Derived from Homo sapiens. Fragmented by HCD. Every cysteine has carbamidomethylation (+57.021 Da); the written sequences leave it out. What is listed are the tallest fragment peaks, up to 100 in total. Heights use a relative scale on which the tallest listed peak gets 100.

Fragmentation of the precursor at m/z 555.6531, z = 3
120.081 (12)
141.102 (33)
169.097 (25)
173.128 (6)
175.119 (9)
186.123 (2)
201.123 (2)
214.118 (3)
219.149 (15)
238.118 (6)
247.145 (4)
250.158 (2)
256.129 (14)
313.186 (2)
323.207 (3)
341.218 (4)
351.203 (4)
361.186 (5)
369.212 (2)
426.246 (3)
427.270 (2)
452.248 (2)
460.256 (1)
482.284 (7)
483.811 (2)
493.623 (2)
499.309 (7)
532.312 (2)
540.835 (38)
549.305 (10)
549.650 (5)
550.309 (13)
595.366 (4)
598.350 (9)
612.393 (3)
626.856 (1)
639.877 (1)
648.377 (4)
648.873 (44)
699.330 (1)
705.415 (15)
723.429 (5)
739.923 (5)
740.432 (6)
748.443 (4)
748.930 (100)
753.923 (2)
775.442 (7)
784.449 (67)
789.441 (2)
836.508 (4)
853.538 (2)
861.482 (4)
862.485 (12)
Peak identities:
ion	m/z
a2	141.10
b2	169.10
SI-CO internal	173.13
y1	175.12
SI internal	201.12
b3-H2O	238.12
y4²⁺	250.16
b3	256.13
a4	341.22
b4-H2O	351.20
b4	369.21
y7²⁺	427.27
b5-H2O	452.25
y4-NH3	482.28
y8²⁺	483.81
y4	499.31
y9²⁺	540.84
p-H2O³⁺	549.65
y5-NH3	595.37
y10²⁺	598.35
y5	612.39
y11²⁺	648.87
b7	699.33
y12²⁺	705.42
y6-NH3	723.43
y13-H2O²⁺	739.92
y13²⁺	748.93
y14-H2O²⁺	775.44
y14²⁺	784.45
y7-NH3	836.51
y7	853.54
Top hit: PASITDNLLQLPARR
Confidence in the match: confident, 99%
Bonds covered: 11 of 14
From protein: Splicing factor ESS-2 homolog (ESS2, Q96DF8)
Precursor neutral mass: 1663.937 Da
Order not shown by the fragments: L9-Q10, P12-R14